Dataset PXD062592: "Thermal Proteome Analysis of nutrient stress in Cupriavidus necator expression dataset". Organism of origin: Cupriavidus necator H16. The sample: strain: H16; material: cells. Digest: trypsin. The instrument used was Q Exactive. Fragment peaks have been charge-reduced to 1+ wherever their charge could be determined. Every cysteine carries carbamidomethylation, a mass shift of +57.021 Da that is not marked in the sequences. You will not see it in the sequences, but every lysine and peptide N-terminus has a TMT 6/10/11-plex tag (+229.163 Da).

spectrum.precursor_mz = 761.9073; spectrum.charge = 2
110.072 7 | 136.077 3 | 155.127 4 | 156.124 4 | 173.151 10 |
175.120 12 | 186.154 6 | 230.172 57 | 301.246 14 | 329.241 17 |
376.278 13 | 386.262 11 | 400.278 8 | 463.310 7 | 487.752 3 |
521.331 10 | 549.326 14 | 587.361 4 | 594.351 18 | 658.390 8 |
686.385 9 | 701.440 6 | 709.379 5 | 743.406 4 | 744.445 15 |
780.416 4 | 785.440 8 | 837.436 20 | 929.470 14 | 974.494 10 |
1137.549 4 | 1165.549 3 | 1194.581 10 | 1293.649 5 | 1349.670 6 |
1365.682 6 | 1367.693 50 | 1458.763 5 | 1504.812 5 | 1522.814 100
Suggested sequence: VGYHGADMSK
Assignment confidence: secure
Runners-up: none found
Modifications: only the fixed ones
Elemental formula: C61[13C]8H109N15[15N]2O19S
Calculated monoisotopic mass: 1521.8015 Da
Precursor error: -1.0 ppm
Matched intensity: 69%
Bond coverage: 9 of 9
Protein's organism: Cupriavidus necator
Assigned peaks:
110.072 7 <H immonium> | 136.077 3 <Y immonium> | 155.127 4 <n/a> | 156.124 4 <n/a> | 173.151 10 <n/a> |
175.120 12 <n/a> | 186.154 6 <n/a> | 230.172 57 <whole tag> | 301.246 14 <a(1)> | 329.241 17 <b(1)> |
376.278 13 <y(1)> | 386.262 11 <b(2)> | 400.278 8 <n/a> | 463.310 7 <y(2)> | 487.752 3 <y(7)++> |
521.331 10 <a(3)> | 549.326 14 <b(3)> | 587.361 4 <n/a> | 594.351 18 <y(3)> | 658.390 8 <a(4)> |
686.385 9 <b(4)> | 701.440 6 <n/a> | 709.379 5 <y(4)> | 743.406 4 <b(5)> | 744.445 15 <n/a> |
780.416 4 <y(5)> | 785.440 8 <n/a> | 837.436 20 <y(6)> | 929.470 14 <b(7)> | 974.494 10 <y(7)> |
1137.549 4 <n/a> | 1165.549 3 <n/a> | 1194.581 10 <y(9)> | 1293.649 5 <n/a> | 1349.670 6 <n/a> |
1365.682 6 <n/a> | 1367.693 50 <n/a> | 1458.763 5 <n/a> | 1504.812 5 <n/a> | 1522.814 100 <parent>